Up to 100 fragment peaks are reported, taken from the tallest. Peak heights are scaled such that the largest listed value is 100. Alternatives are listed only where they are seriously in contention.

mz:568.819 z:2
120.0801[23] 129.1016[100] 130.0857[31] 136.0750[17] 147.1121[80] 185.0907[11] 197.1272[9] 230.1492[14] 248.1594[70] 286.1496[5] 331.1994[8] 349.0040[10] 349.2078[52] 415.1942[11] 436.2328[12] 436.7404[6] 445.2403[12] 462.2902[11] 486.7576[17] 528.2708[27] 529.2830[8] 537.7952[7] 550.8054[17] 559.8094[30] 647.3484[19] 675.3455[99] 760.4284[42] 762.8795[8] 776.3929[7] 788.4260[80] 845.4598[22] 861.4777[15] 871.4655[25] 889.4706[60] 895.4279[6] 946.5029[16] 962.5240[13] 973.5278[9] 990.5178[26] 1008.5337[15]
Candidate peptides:
* REELFITTK (prob. 0.99)
Modified residues: none
Backbone bonds with an ion: 7 of 8
Order not fixed by the main ion series: R1-E2
Annotation: {"y1-H2O": 129.1016, "b5": 675.3455, "b6": 788.4260, "y1": 147.1121, "y2": 248.1594, "b7": 889.4706, "y3": 349.2078, "a6": 760.4284, "y1-NH3": 130.0857, "precursor-H2O(2+)": 559.8094, "b4": 528.2708, "b8": 990.5178, "b7-H2O": 871.4655, "F immonium": 120.0801, "a5": 647.3484, "b8-H2O(2+)": 486.7576, "a7": 861.4777, "y2-H2O": 230.1492, "y8-H2O": 962.5240, "b7(2+)": 445.2403, "b7-H2O(2+)": 436.2328, "y4": 462.2902, "b3": 415.1942, "y3-H2O": 331.1994, "b2": 286.1496}

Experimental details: Source organism: Caenorhabditis elegans. Proteins were digested with trypsin. Which instrument and fragmentation? Orbitrap Exploris 480 and HCD.